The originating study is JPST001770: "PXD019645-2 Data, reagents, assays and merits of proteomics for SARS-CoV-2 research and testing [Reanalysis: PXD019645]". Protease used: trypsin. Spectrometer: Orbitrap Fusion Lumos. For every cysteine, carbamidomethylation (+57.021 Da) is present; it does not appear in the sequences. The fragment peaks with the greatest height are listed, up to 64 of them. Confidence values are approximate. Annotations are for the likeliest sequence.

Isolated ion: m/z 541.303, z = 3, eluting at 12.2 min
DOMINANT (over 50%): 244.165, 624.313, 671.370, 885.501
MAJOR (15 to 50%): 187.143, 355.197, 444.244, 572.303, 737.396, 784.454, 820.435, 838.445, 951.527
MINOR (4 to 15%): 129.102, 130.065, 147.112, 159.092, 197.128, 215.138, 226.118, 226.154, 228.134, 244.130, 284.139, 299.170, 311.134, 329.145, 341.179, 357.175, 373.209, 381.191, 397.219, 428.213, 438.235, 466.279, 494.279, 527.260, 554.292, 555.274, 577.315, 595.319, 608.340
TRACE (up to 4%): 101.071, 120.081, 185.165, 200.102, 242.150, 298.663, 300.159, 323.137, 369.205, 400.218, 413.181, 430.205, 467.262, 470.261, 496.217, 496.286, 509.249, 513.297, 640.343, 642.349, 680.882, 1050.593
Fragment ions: 147.112 = y1, 244.165 = y2, 373.209 = y3, 444.244 = y4, 572.303 = y5, 671.370 = y6, 784.454 = y7, 885.501 = y8, 244.130 = b2, 341.179 = b3, 438.235 = b4, 624.313 = b5, 737.396 = b6, 369.205 = b6^2, 838.445 = b7, 951.527 = b8, 1050.593 = b9, 129.102 = y1-H2O, 226.154 = y2-H2O, 355.197 = y3-H2O, 554.292 = y5-H2O, 555.274 = y5-NH3, 680.882 = y12-H2O^2, 226.118 = b2-H2O, 820.435 = b7-H2O, 467.262 = b8-H2O^2, 187.143 = internal-IT-CO, 197.128 = internal-IT-H2O, 200.102 = internal-QA, 215.138 = internal-IT, 228.134 = internal-VQ, 284.139 = internal-PW, 299.170 = internal-VQA, 311.134 = internal-QAE-H2O, 329.145 = internal-QAE, 381.191 = internal-PPW, 428.213 = internal-VQAE, 496.217 = internal-DPPW, 595.319 = internal-PPWIT, 101.071 = immonium Q, 159.092 = immonium W
Interpretation: KDPPWITLVQAEPK, 99%
Modifications: none
Chemical formula: C76H120N18O21
Matched intensity: 88%
Bonds covered: 12 of 13
Observed mass: 1620.887 Da
Residues whose order the peaks leave open: K1-D2